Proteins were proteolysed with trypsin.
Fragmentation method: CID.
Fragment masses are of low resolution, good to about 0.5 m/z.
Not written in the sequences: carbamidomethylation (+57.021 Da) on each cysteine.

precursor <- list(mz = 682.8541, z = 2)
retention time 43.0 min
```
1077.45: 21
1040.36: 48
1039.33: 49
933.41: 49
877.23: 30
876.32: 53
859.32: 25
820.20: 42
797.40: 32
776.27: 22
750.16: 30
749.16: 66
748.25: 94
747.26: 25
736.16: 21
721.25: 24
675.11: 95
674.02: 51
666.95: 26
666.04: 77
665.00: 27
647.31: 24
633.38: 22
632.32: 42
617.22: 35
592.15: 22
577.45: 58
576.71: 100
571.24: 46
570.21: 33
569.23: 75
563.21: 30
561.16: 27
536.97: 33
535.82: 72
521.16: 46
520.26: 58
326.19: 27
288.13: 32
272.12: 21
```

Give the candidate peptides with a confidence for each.
VLLYQGQCDLR [very high]

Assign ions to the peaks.
288.13,y2
326.19,b3
520.26,y8 2+
563.21,y4
576.71,y9 2+
617.22,b5
674.02,parent-H2O 2+
748.25,y6
859.32,y7-NH3
876.32,y7
877.23,y7 isotope
1039.33,y8
1077.45,b9